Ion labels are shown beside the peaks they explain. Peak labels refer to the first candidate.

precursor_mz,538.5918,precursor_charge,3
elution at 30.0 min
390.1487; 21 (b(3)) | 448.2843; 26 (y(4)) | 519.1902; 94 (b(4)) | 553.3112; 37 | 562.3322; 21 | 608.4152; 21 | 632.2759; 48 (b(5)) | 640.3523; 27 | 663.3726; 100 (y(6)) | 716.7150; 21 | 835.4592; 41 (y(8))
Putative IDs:
#1 M[Oxidation]QNELM[Oxidation]TATNSLTK (confidence 90%)
Elemental formula: C64H112N18O26S2
Calculated monoisotopic mass: 1612.7437 Da
Share of listed intensity explained: 72%
Measured neutral mass: 1612.754 Da
Order taken from the database: M1-N3, T7-A8, T9-N10, S11-K14

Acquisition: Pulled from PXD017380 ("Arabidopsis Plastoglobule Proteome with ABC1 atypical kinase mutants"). The analysed material came from Arabidopsis thaliana. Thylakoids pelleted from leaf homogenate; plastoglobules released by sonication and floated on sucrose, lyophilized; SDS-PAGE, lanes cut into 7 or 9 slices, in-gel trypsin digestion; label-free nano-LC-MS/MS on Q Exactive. Recorded for this sample: strain: Col-0; time: 2.5 weeks growth; medium: soil, 16 hour photoperiod. The protease used was trypsin. For these measurements the instrument was Q Exactive.